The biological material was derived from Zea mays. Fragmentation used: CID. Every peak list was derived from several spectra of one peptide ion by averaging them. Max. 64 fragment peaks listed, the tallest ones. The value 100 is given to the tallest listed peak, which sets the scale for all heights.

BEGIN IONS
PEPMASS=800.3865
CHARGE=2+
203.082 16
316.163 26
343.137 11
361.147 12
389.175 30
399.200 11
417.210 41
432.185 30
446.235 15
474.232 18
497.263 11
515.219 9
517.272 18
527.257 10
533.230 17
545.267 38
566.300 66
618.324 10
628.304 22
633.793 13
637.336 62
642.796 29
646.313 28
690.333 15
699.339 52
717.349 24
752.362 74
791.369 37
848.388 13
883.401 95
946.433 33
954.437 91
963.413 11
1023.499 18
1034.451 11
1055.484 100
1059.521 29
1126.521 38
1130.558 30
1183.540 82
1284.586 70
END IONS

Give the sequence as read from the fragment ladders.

The neutral mass is 1598.758 Da for the 2+ precursor at m/z 800.3865.

With water plus a proton (19.018) as the starting point, the y ladder from the C-terminus reads:
y(n) 566.300: +547.282 = a gap of unknown composition
y(n) 637.336: +71.036 = A
y(n) 752.362: +115.026 = D
y(n) 883.401: +131.039 = M
y(n) 954.437: +71.036 = A
y(n) 1055.484: +101.047 = T
y(n) 1126.521: +71.037 = A
y(n) 1183.540: +57.019 = G
y(n) 1284.586: +101.046 = T
Subtract the last y ion from the whole peptide (MH+): 315.18 = a gap of unknown composition

b series, reading in from the N-terminus, initial value a proton (1.007):
b2 203.082: +202.075 = possibly A + M, or C + V, or D + S
b3 316.163: +113.081 = L/I
b4 417.210: +101.047 = T
b5 474.232: +57.022 = G
b6 545.267: +71.035 = A
b7 646.313: +101.046 = T
b8 717.349: +71.036 = A
b9 848.388: +131.039 = M
b10 963.413: +115.025 = D
b11 1034.451: +71.038 = A
What remains between the final b ion and the whole peptide (MH+, less water)? 547.30 = a gap of unknown composition

Together the steps give <gap 202.075>LTGATAMDA<gap 547.282>, with each open stretch written as its mass. I and L are not distinguished.

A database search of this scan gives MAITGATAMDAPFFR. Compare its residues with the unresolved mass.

- MA: calculated 202.078, observed 202.075
- PFFR: calculated 547.291, observed 547.282
The whole peptide comes to 1598.759 Da, against 1598.758 measured.

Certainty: 0.99
Annotated peaks:
b2: 203.082
b3: 316.163
b4-H2O: 399.200
b4: 417.210
a5: 446.235
b5: 474.232
a6: 517.272
b6-H2O: 527.257
b6: 545.267
y4: 566.300
a7: 618.324
b7-H2O: 628.304
y12-H2O^2: 633.793
y5: 637.336
y12^2: 642.796
b7: 646.313
y13-H2O^2: 690.333
y13^2: 699.339
b8: 717.349
y6: 752.362
p-H2O^2: 791.369
b9: 848.388
y7: 883.401
y8: 954.437
b10: 963.413
b11: 1034.451
y9: 1055.484
y10: 1126.521
y11: 1183.540
y12: 1284.586